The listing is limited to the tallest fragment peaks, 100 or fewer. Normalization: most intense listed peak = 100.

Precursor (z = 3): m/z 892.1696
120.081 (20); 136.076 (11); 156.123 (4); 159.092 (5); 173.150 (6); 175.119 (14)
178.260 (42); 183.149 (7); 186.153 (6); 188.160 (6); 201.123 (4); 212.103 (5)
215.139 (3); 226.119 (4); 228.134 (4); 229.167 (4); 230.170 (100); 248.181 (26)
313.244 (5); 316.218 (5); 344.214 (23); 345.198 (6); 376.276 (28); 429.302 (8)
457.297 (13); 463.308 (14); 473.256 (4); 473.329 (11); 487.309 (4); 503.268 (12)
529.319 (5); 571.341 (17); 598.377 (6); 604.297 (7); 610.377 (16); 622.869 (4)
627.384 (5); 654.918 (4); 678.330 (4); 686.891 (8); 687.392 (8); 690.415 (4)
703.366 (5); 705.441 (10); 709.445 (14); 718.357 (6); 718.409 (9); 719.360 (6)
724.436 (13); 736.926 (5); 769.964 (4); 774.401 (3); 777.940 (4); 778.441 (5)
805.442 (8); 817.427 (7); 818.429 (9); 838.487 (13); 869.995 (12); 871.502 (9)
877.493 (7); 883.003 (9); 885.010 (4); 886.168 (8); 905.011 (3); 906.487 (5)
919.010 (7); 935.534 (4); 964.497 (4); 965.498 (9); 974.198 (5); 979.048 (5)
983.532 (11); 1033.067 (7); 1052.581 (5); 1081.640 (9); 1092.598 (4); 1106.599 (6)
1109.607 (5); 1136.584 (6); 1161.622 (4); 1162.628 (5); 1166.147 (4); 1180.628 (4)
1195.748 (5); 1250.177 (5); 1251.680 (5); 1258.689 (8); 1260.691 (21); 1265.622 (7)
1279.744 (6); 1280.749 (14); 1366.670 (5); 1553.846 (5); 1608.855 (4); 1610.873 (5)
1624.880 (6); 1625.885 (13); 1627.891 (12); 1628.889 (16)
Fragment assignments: {"y1": 376.276, "y2": 463.308, "y3": 610.377, "y4": 709.445, "y5": 838.487, "y6": 1195.748, "y6^2": 598.377, "y7^2": 654.918, "y8^2": 705.441, "y9^2": 769.964, "y11^2": 885.010, "y12^2": 935.534, "y13^2": 979.048, "y14^2": 1052.581, "y15^2": 1109.607, "y16^2": 1166.147, "b1": 344.214, "b2": 457.297, "b3": 571.341, "b4": 718.409, "b5": 805.442, "b6": 906.487, "b8": 1136.584, "b9": 1265.622, "b10": 1366.670, "b12^2": 919.010, "b13^2": 983.532, "b14^2": 1033.067, "b15^2": 1106.599, "a1": 316.218, "a2": 429.302, "a4": 690.415, "parent-H2O^3": 886.168, "Imm-F": 120.081, "cleaved tag": 230.170}
Leading candidate: (tmt)-NLNFSTTEETLK(tmt)EVFSK(tmt) [99%]
Modified residues: a TMT 6/10/11-plex tag on the N-terminus, a TMT 6/10/11-plex tag on K12 and a TMT 6/10/11-plex tag on K17
Calculated monoisotopic mass: 2673.4834 Da
Precursor error: +1.3 ppm
Share of listed intensity explained: 45%
Bonds covered: 15 of 16
Source protein: Probable RNA-binding protein 19 (Rbm19, G3GU41)
Position in protein: 729-745
Protein's organism: Cricetulus griseus
Precursor neutral mass: 2673.487 Da
Order taken from the database: T7-E8
Further peaks fit a co-eluting peptide: (tmt)-GTDTNVFITILTTR [z=2] - y1 175.119, b3 503.268, b5 718.357, b6 817.427, b7 964.497

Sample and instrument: organism=Cricetulus griseus. Conditions of this sample: tmt channels: CHO-K1-IgG cells, CHL-YN-IgG cells, lung tissue (triplicates); fraction: 12. The peptides result from digestion with trypsin. Recorded with HCD fragmentation (instrument: Orbitrap Fusion Lumos).